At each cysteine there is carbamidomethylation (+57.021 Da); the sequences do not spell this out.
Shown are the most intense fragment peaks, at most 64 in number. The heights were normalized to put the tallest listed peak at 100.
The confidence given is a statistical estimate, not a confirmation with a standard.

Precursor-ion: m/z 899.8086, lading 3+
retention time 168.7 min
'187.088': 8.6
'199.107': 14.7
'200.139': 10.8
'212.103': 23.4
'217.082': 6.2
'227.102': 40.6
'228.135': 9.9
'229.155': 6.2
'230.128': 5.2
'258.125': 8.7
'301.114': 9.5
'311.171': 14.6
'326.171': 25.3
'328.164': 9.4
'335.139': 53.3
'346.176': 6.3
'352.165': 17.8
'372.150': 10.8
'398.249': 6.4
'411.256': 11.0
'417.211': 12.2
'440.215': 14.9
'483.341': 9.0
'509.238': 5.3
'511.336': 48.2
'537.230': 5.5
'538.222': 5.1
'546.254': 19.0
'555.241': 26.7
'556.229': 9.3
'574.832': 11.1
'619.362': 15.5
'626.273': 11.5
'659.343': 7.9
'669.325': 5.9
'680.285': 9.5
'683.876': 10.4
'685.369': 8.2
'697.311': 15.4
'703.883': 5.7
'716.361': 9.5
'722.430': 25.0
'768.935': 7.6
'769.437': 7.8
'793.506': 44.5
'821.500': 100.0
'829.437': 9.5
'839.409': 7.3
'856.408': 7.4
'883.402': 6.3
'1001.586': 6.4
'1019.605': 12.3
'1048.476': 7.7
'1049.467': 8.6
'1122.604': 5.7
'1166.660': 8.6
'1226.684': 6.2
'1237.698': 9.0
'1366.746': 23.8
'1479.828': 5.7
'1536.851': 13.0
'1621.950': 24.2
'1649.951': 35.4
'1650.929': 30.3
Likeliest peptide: RVAALPNVPTFAELGLPEVNDAAWF (almost certain, 99%)
Elemental formula: C126H189N31O35
Bond coverage: 12 of 24
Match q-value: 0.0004
Protein: Extra-cytoplasmic Solute Receptor (bug, Q1LPQ8)
Taxon: Cupriavidus metallidurans
Observed mass: 2696.404 Da
Order not fixed by the main ion series: R1-A4, P6-N7, P9-T10, P17-A23, W24-F25
Annotated peaks: 301.114 NDA internal, 311.171 PNV internal, 326.171 PEV internal, 328.164 PTF-H2O internal, 346.176 PTF internal, 352.165 y2, 372.150 NDAA internal, 398.249 b4, 411.256 b8²⁺, 417.211 PTFA internal, 440.215 PEVN internal, 483.341 a5, 511.336 b5, 546.254 PTFAE internal, 555.241 PEVND internal, 574.832 b11-H2O²⁺, 619.362 b12²⁺, 659.343 PTFAEL internal, 683.876 b13²⁺, 722.430 b7, 768.935 b15²⁺, 769.437 b15²⁺+i, 793.506 a8, 821.500 b8, 1001.586 b10-H2O, 1019.605 b10, 1048.476 y9, 1166.660 b11, 1237.698 b12, 1366.746 b13, 1479.828 b14, 1536.851 b15, 1621.950 a16, 1649.951 b16

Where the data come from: Species: Cupriavidus metallidurans CH34. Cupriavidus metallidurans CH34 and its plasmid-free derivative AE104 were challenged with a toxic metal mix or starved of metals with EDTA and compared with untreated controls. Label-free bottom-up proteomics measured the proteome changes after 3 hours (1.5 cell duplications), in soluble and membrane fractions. The sample: medium: Tris-buffered mineral salt medium with sodium gluconate. Digested with trypsin. Fragment spectra were generated by HCD and measured on Orbitrap Exploris 480.